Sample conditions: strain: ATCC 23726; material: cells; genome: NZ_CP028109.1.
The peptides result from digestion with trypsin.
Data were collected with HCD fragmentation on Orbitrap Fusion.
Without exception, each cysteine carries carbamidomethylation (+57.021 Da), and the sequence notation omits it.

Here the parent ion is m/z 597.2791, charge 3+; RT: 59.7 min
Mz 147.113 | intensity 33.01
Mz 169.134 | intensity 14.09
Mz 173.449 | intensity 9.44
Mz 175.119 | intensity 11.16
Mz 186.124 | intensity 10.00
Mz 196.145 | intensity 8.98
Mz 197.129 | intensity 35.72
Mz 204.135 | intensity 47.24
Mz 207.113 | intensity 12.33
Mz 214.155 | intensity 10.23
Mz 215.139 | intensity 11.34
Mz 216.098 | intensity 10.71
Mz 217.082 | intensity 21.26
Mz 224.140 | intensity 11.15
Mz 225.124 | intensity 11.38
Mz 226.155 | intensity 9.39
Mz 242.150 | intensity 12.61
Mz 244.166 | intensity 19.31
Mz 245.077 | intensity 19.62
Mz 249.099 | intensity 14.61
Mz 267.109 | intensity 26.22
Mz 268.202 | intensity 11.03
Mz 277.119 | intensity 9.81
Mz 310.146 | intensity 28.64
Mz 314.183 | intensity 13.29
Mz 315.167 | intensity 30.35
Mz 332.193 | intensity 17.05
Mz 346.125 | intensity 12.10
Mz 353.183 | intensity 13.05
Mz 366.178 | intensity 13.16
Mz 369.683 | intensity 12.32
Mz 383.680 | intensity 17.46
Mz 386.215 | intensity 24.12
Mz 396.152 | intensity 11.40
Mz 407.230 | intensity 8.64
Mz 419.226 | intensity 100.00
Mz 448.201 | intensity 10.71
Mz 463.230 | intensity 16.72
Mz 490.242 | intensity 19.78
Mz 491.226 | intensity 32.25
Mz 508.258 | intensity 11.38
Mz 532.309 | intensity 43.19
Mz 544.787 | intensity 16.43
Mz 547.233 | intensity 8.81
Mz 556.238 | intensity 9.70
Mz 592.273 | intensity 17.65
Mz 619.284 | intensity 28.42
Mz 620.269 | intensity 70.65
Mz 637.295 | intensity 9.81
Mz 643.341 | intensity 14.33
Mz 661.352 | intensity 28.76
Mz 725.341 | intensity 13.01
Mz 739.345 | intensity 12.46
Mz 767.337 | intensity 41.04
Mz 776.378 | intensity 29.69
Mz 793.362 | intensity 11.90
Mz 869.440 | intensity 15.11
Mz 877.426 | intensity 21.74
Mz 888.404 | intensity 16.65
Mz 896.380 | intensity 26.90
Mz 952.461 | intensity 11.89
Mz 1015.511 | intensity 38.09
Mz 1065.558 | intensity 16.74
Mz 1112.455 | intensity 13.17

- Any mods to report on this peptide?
  Nope.

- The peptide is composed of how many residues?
  15 residues in total.

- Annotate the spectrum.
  {"419.226": "y4", "620.269": "b5-NH3", "204.135": "y2", "532.309": "y5", "767.337": "b6-NH3", "147.113": "y1", "491.226": "b4-NH3", "315.167": "y3-NH3", "776.378": "y7", "661.352": "y6", "310.146": "b5-H2O++", "619.284": "b5-H2O", "896.380": "b7-NH3", "267.109": "int. EH", "877.426": "y8", "217.082": "int. TD", "490.242": "b4-H2O", "245.077": "int. DE", "383.680": "b6-H2O++", "332.193": "y3", "249.099": "int. EH-H2O", "643.341": "y6-H2O", "314.183": "y3-H2O", "1112.455": "b9-NH3", "353.183": "b3-H2O", "242.150": "b2", "346.125": "int. ETD", "396.152": "int. EHE", "225.124": "b2-NH3", "224.140": "b2-H2O", "216.098": "int. SQ", "448.201": "b7-H2O++", "214.155": "a2", "186.124": "y2-H2O", "637.295": "b5", "277.119": "int. EF", "556.238": "b9-H2O++"}

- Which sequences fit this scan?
  #1 QLEHEFETDEISQGK	confident, 99%